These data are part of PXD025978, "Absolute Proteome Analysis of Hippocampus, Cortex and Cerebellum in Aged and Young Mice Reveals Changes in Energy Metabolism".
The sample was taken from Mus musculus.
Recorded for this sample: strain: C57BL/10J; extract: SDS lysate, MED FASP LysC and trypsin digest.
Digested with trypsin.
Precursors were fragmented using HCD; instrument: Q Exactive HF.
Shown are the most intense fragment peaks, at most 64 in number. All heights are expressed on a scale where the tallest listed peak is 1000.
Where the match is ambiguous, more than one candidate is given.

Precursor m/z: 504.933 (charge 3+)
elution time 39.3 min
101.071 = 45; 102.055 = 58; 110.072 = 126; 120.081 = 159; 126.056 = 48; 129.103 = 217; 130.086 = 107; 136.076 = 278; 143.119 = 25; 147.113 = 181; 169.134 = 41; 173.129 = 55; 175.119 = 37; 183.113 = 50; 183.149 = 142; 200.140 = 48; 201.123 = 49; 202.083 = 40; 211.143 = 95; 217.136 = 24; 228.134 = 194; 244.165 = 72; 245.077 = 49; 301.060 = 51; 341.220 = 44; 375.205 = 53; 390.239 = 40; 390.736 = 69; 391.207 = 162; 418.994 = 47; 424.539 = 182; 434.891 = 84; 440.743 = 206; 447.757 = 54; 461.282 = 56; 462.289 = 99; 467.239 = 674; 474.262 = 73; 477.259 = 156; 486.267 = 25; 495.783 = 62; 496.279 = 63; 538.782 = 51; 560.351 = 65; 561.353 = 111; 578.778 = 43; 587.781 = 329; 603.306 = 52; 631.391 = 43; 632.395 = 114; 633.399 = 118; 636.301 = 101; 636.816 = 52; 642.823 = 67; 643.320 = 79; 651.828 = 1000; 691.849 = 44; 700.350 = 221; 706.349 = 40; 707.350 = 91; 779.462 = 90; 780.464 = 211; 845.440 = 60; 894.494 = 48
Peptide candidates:
1) IPPEEMRDLERK [99%]
Chemical formula: C64H109N19O21S
Bond coverage: 6 of 11
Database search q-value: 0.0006
Protein match: Cytoplasmic dynein 1 light intermediate chain 2 (Dync1li2, Q6PDL0)
Position in protein: 165-176
Observed mass: 1511.777 Da
Residues the ladder does not order: M6-R11
Fragment annotation:
| m/z | ion |
|---|---|
| 102.055 | immonium E |
| 129.103 | y1-H2O |
| 130.086 | y1-NH3 |
| 147.113 | y1 |
| 183.149 | a2 |
| 211.143 | b2 |
| 467.239 | y11^3 |
| 474.262 | y7^2 |
| 538.782 | y8^2 |
| 603.306 | y9^2 |
| 642.823 | y10-H2O^2 |
| 643.320 | y10-NH3^2 |
| 651.828 | y10^2 |
| 691.849 | y11-NH3^2 |
| 700.350 | y11^2 |